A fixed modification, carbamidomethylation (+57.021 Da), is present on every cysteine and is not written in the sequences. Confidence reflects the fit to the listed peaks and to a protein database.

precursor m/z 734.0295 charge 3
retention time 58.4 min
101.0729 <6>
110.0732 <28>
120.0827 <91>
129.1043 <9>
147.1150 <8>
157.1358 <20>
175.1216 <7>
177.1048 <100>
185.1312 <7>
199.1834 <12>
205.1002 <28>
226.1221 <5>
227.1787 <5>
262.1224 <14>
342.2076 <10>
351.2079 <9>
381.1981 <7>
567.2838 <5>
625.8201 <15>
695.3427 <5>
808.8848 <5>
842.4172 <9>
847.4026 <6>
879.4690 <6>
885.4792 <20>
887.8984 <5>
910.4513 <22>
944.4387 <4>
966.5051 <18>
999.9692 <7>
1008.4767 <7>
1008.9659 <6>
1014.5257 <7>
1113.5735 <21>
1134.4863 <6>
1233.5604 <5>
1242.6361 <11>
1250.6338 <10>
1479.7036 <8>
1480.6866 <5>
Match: AIQLSN[Ammonia-loss]AFTDKEWEFFDR, 35%
Neutral mass: 2199.067 Da
Fragment annotation:
Imm-Q 101.07
Imm-F 120.08
a2+ 157.14
y1+ 175.12
b2+ 185.13
b14++ 808.88
y14++ 887.90
y15++ 944.44
y16-NH3++ 999.97
y16++ 1008.48

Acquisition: Experimental condition: material: bacterial cells; medium: meat simulation medium; time: exponential growth phase. The proteins underwent trypsin digestion. Fragmentation by HCD; spectra measured on Q Exactive HF-X.